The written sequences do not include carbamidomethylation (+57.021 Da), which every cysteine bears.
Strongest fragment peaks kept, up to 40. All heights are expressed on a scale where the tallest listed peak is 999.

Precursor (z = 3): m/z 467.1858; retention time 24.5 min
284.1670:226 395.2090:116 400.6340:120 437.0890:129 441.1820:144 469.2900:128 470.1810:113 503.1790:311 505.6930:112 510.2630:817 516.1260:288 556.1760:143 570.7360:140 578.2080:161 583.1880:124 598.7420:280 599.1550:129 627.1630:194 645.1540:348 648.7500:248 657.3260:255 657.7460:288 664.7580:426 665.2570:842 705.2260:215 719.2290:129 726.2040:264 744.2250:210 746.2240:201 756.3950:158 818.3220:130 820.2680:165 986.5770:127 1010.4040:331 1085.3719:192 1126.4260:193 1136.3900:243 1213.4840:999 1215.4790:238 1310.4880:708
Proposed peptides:
- ADGFAEVFPEHK with an iron(III) ion in place of three protons (+52.911 Da) (unlocalised): probable, 90%
Protein match: Plasma membrane ATPase (PDIGIT_LOCUS4221, A0A9W4U9B9)
Location: 656-667
Annotation: 284.1670 -> y2; 395.2090 -> y3-18; 510.2630 -> y4; 598.7420 -> y10-17^2+; 657.3260 -> y5; 664.7580 -> y11^2+; 756.3950 -> y6; 1213.4840 -> y10; 1310.4880 -> y11-18

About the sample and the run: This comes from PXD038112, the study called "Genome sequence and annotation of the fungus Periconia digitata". Taxonomy: Periconia digitata. Mycelium ground in liquid nitrogen, sequential Tris/NaCl/urea/guanidine extraction, reduction, alkylation, trypsin digestion, C18 cleanup; nanoUHPLC timsTOF Pro PASEF DDA, Aurora C18 column, 57 min gradient. Sample details: strain: Y3 (CNCM I-4278); material: mycelium. The peptides result from digestion with trypsin. The experiment used timsTOF Pro as its mass spectrometer.